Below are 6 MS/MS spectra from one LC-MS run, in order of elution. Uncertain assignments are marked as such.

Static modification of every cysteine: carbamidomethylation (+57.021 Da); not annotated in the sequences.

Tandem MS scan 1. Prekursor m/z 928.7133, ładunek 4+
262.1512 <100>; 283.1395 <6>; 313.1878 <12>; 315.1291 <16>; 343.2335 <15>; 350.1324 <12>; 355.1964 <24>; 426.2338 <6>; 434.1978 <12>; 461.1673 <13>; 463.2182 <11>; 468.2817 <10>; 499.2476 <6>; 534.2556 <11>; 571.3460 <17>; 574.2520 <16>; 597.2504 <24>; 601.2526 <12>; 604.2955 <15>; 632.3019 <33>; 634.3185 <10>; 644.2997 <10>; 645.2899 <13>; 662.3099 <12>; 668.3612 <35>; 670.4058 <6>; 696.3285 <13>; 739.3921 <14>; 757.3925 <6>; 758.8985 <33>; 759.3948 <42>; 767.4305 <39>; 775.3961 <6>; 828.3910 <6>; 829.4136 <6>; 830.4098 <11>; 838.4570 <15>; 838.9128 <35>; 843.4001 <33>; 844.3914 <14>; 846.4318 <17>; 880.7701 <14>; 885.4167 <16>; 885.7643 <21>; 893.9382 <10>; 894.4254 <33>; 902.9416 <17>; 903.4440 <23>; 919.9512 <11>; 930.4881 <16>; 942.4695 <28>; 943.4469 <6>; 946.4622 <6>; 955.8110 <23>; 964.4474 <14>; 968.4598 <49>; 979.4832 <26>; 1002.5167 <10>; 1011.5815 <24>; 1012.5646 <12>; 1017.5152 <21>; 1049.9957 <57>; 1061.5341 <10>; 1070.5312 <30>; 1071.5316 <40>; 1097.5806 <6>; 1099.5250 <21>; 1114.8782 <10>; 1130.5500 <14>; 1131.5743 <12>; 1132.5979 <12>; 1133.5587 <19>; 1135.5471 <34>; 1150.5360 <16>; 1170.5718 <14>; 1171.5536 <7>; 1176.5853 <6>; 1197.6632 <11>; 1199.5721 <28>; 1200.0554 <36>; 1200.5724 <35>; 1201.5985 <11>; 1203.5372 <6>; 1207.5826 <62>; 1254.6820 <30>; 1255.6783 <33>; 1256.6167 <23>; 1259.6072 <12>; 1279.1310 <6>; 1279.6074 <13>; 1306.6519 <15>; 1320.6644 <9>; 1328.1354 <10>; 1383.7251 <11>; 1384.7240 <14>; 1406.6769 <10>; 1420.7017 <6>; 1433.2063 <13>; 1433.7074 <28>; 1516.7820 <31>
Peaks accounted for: 262.1512 y2+ | 434.1978 y4+ | 696.3285 y6+ | 843.4001 y7+ | 942.4695 y8+ | 1070.5312 y9+ | 1207.5826 y10+ | 604.2955 y10++ | 1306.6519 y11+ | 1516.7820 y13+ | 758.8985 y13++ | 838.9128 y14++ | 902.9416 y15++ | 968.4598 y16++ | 1049.9957 y17++ | 1099.5250 y18++ | 1199.5721 y20++ | 1433.2063 y24++ | 955.8110 y24+++ | 979.4832 y25+++ | 1071.5316 y27+++ | 1133.5587 y29+++ | 313.1878 b3+ | 499.2476 b5+ | 662.3099 b6+ | 775.3961 b7+ | 846.4318 b8+ | 757.3925 b14++ | 463.2182 y8-NH3++ | 830.4098 y14-NH3++ | 893.9382 y15-H2O++ | 894.4254 y15-NH3++ | 644.2997 b6-H2O+ | 645.2899 b6-NH3+ | 829.4136 b8-NH3+ | 634.3185 a6+ | 315.1291 int(QGE) | 350.1324 int(GEY) | 355.1964 int(PEK) | 426.2338 int(APEK) | 468.2817 int(PEKI) | 668.3612 int(PEKIEA) | 759.3948 y13++ isotope | 903.4440 y15++ isotope | 1433.7074 y24++ isotope
Leading candidate: LAQGEYIAPEKIEAVYMQCPLVHQVFVYGDSR as its M+1 isotope
Conf.: 99%
Chemical formula: C168H256N42O49S2
Monoisotopic mass: 3709.8273 Da
Species: Nematostella vectensis

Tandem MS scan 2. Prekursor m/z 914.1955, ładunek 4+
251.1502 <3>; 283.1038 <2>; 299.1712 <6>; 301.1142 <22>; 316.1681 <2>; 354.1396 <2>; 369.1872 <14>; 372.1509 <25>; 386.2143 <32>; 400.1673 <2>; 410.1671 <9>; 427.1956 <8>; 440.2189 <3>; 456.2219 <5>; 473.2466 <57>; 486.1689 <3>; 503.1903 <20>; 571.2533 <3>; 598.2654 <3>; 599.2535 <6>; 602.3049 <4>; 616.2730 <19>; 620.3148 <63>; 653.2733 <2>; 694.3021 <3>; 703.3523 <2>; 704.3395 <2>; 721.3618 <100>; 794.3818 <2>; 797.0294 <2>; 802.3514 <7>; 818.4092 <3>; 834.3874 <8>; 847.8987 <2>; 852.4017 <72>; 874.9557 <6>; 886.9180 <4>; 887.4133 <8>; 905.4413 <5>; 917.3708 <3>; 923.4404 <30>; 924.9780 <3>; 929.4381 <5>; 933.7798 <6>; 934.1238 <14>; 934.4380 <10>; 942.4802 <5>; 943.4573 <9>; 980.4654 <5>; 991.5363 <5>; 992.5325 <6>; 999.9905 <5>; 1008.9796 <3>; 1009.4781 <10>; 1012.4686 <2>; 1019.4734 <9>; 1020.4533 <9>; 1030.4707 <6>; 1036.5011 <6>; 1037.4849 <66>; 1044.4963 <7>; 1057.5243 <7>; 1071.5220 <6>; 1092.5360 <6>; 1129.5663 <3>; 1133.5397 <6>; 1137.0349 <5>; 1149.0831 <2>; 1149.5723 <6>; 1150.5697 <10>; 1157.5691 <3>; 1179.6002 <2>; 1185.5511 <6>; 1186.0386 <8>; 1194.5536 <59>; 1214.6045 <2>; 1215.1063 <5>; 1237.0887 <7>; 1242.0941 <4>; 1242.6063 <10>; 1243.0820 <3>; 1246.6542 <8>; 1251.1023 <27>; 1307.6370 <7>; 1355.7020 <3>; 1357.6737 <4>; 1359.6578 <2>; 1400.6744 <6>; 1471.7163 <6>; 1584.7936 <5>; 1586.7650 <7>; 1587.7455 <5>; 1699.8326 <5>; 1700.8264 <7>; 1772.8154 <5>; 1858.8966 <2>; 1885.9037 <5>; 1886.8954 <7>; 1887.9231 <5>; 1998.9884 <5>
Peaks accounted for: 386.2143 y3+ | 473.2466 y4+ | 620.3148 y5+ | 721.3618 y6+ | 852.4017 y7+ | 923.4404 y8+ | 1037.4849 y9+ | 1150.5697 y10+ | 301.1142 b3+ | 372.1509 b4+ | 503.1903 b5+ | 616.2730 b6+ | 802.3514 b7+ | 917.3708 b8+ | 1030.4707 b9+ | 847.8987 b15++ | 929.4381 b16++ | 1036.5011 b18++ | 1137.0349 b21++ | 1194.5536 b22++ | 1251.1023 b23++ | 834.3874 b23+++ | 1307.6370 b24++ | 933.7798 b26+++ | 369.1872 y3-NH3+ | 456.2219 y4-NH3+ | 602.3049 y5-H2O+ | 703.3523 y6-H2O+ | 704.3395 y6-NH3+ | 905.4413 y8-H2O+ | 1019.4734 y9-H2O+ | 1020.4533 y9-NH3+ | 1133.5397 y10-NH3+ | 283.1038 b3-H2O+ | 354.1396 b4-H2O+ | 486.1689 b5-NH3+ | 598.2654 b6-H2O+ | 599.2535 b6-NH3+ | 1012.4686 b9-H2O+ | 1185.5511 b22-H2O++ | 1186.0386 b22-NH3++ | 1242.0941 b23-H2O++ | 251.1502 int(HL) | 299.1712 int(INA) | 316.1681 int(AML) | 1242.6063 b23-H2O++ isotope
Leading candidate: DGQAMLWDLNDGKHLYTLSGGDIINAMTFSPNR as its M+3 isotope
Conf.: 99%
Chemical formula: C159H244N44O51S2
Monoisotopic mass: 3649.7294 Da
Species: Nematostella vectensis

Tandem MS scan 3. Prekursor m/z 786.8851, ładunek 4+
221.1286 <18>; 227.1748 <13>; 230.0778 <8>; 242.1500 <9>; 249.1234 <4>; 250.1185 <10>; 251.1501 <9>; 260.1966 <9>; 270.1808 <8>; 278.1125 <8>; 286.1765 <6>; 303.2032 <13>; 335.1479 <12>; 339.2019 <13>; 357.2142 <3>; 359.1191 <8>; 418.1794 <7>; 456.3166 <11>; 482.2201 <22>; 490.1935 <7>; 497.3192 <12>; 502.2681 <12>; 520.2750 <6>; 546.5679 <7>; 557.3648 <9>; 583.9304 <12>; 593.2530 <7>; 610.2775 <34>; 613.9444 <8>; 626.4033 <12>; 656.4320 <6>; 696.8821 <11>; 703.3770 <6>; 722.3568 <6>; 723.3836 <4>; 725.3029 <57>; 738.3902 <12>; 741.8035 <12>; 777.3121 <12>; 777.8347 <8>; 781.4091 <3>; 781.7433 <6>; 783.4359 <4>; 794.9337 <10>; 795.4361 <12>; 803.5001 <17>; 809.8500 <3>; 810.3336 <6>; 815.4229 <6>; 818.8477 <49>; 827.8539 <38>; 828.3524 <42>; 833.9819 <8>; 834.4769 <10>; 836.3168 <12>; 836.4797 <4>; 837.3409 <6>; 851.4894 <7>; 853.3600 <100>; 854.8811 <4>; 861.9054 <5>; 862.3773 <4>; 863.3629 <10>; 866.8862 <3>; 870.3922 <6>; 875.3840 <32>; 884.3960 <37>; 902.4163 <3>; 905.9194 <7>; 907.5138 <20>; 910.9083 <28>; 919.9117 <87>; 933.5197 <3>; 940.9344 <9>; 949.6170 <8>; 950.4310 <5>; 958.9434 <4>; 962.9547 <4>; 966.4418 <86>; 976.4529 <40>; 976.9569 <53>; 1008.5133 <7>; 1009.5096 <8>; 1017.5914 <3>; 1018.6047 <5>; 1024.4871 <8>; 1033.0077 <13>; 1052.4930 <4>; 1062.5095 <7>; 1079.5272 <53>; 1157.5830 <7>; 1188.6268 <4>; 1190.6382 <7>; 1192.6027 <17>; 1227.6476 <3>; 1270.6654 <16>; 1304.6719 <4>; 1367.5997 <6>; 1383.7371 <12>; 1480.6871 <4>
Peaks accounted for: 335.1479 y2+ | 482.2201 y3+ | 610.2775 y4+ | 725.3029 y5+ | 853.3600 y6+ | 966.4418 y7+ | 1079.5272 y8+ | 1192.6027 y9+ | 230.0778 b2+ | 359.1191 b3+ | 1052.4930 b8+ | 1367.5997 b11+ | 741.8035 b12++ | 827.8539 b14++ | 884.3960 b15++ | 919.9117 b16++ | 976.4529 b17++ | 1033.0077 b18++ | 593.2530 y4-NH3+ | 418.1794 y6-H2O++ | 1062.5095 y8-NH3+ | 818.8477 b14-H2O++ | 875.3840 b15-H2O++ | 910.9083 b16-H2O++ | 1024.4871 b18-NH3++ | 227.1748 int(LI) | 242.1500 int(LQ) | 286.1765 int(ATL) | 357.2142 int(ATLA) | 828.3524 b14++ isotope | 976.9569 b17++ isotope
Leading candidate: NDELKHWEEDADATLALIILQDQFCR as its M+1 isotope
Conf.: 99%
Chemical formula: C137H211N37O46S
Monoisotopic mass: 3142.5030 Da
Species: Nematostella vectensis

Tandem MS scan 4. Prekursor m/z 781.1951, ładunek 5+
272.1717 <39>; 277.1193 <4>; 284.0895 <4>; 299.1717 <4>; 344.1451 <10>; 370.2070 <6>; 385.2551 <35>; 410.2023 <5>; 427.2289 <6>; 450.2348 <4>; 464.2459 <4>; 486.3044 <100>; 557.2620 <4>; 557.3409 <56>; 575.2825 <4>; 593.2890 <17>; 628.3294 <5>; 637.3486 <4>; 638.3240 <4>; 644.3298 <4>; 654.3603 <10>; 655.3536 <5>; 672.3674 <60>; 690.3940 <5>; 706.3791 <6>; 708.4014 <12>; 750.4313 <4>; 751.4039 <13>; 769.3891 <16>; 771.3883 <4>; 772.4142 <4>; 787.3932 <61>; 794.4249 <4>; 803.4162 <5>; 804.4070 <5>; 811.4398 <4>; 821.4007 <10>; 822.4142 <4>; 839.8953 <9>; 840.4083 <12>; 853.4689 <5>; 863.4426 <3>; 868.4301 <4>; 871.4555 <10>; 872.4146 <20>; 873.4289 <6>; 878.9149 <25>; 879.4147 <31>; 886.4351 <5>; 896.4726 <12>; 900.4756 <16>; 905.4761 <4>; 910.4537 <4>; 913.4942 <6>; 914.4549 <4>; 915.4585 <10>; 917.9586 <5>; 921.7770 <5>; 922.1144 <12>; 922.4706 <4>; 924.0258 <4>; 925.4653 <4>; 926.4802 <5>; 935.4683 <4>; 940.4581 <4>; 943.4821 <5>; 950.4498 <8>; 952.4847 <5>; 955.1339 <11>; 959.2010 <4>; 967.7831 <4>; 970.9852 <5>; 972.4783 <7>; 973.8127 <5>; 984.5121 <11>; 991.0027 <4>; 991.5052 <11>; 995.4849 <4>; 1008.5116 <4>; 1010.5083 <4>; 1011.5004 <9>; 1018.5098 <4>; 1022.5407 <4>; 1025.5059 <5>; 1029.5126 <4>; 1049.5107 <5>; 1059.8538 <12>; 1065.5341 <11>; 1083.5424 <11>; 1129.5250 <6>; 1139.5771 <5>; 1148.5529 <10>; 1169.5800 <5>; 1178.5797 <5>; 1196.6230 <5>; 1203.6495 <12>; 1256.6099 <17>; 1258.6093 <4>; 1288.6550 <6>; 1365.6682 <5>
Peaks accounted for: 272.1717 y2+ | 385.2551 y3+ | 486.3044 y4+ | 557.3409 y5+ | 672.3674 y6+ | 787.3932 y7+ | 900.4756 y8+ | 1029.5126 y9+ | 803.4162 y14++ | 925.4653 y16++ | 1025.5059 y18++ | 370.2070 b4+ | 427.2289 b5+ | 708.4014 b8+ | 871.4555 b9+ | 811.4398 b17++ | 926.4802 b19++ | 991.0027 b20++ | 1148.5529 b23++ | 654.3603 y6-H2O+ | 769.3891 y7-H2O+ | 1011.5004 y9-H2O+ | 794.4249 y14-H2O++ | 410.2023 b5-NH3+ | 690.3940 b8-H2O+ | 917.9586 b19-NH3++ | 277.1193 int(FE) | 299.1717 int(LGQ) | 344.1451 int(LDD) | 464.2459 int(KSTF) | 991.5052 b20++ isotope
Leading candidate: ALGQGPLAYLTAASHGLTEEAEDIKSTFELDDATLPR as its M+1 isotope
Conf.: 90%
Chemical formula: C171H270N44O60
Monoisotopic mass: 3899.9429 Da

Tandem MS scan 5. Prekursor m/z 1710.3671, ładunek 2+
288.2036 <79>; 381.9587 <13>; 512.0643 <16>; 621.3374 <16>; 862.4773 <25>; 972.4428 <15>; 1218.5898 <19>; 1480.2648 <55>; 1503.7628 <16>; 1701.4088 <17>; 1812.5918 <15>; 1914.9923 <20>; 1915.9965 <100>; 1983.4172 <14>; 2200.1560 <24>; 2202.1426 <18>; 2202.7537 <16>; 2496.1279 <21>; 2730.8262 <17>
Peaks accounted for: 288.2036 y2+ | 621.3374 y5+ | 862.4773 y7+ | 1915.9965 y17+ | 2200.1560 y20+ | 1480.2648 y27++ | 972.4428 b9+ | 1218.5898 b11+
Leading candidate: MPTEPPFTAFVGNLPIN(deam)TVQGDLDQIFADLR as its M+2 isotope
Conf.: 30%
Alternative assignments: MPTEPPFTAFVGN(deam)LPINTVQGDLDQIFADLR as its M+2 isotope (prob. 15%); MPTEPPFTAFVGNLPINTVQ(deam)GDLDQIFADLR as its M+2 isotope (prob. 10%); anything else (prob. 45%)

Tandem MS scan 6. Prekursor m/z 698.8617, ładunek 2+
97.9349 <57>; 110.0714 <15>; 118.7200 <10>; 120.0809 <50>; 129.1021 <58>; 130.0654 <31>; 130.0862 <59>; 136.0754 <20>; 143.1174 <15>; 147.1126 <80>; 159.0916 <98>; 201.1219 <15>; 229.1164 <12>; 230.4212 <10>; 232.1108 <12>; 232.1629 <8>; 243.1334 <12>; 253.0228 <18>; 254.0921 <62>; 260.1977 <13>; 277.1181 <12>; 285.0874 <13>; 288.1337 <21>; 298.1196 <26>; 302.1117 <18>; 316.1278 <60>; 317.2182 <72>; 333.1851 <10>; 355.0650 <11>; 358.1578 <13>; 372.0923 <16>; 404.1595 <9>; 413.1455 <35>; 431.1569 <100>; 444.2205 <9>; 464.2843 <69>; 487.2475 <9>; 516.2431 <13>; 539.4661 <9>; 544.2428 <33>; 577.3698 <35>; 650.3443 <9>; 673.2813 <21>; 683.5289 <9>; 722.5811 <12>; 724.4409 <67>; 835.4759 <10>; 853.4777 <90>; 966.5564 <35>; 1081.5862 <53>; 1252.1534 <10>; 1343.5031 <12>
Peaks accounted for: 147.1126 y1+ | 260.1977 y2+ | 317.2182 y3+ | 464.2843 y4+ | 577.3698 y5+ | 724.4409 y6+ | 853.4777 y7+ | 966.5564 y8+ | 1081.5862 y9+ | 316.1278 b2+ | 431.1569 b3+ | 544.2428 b4+ | 673.2813 b5+ | 129.1021 y1-H2O+ | 130.0862 y1-NH3+ | 835.4759 y7-H2O+ | 298.1196 b2-H2O+ | 413.1455 b3-H2O+ | 288.1337 a2+ | 516.2431 a4+ | 201.1219 int(DL-CO) | 229.1164 int(DL) | 243.1334 int(LE) | 277.1181 int(EF) | 302.1117 int(WD) | 358.1578 int(DLE) | 120.0809 immonium F | 159.0916 immonium W
Leading candidate: (fo)-TWDLEFLFGIK
Conf.: 85%
Alternative assignments: anything else (prob. 15%)
Chemical formula: C69H97N13O18
Monoisotopic mass: 1395.7075 Da
Species: Nematostella vectensis

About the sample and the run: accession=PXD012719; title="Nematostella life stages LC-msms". Sampled organism(s): Nematostella vectensis. The peptides come from proteins digested with trypsin. MS/MS on Q Exactive, fragmentation by HCD.